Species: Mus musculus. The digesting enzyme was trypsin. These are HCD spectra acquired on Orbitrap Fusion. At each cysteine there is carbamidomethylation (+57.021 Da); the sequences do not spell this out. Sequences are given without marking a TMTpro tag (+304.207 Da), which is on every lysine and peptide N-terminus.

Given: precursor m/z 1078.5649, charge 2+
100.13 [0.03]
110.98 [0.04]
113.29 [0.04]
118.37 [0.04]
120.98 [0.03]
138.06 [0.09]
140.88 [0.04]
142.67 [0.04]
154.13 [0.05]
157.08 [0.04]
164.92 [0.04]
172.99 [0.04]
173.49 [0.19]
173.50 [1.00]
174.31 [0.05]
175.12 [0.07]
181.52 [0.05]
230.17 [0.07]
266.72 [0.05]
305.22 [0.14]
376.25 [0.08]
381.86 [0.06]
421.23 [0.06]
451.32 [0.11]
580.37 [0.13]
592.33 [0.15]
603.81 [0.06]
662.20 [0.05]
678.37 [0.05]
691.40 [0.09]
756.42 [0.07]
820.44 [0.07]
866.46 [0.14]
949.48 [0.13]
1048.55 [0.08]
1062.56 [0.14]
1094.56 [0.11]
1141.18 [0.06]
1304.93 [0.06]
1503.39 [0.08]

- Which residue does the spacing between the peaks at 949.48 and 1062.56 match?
  Peak-to-peak difference 113.08; matches leucine or isoleucine (L/I), residue mass 113.08.

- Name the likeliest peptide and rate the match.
  ASEVEEILDGNDEK
Confidence in the match: 0.99

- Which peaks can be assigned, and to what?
  451.32 is y1, 580.37 is y2, 866.46 is y5, 1094.56 is y7, 376.25 is b1, 592.33 is b3, 691.40 is b4, 820.44 is b5, 949.48 is b6, 1062.56 is b7, 678.37 is y3-NH3, 305.22 is tag ion

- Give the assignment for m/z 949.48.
  m/z 949.48 = b6; the first 6 residues (ASEVEE), charge 1+.

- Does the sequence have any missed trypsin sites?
  No site was missed.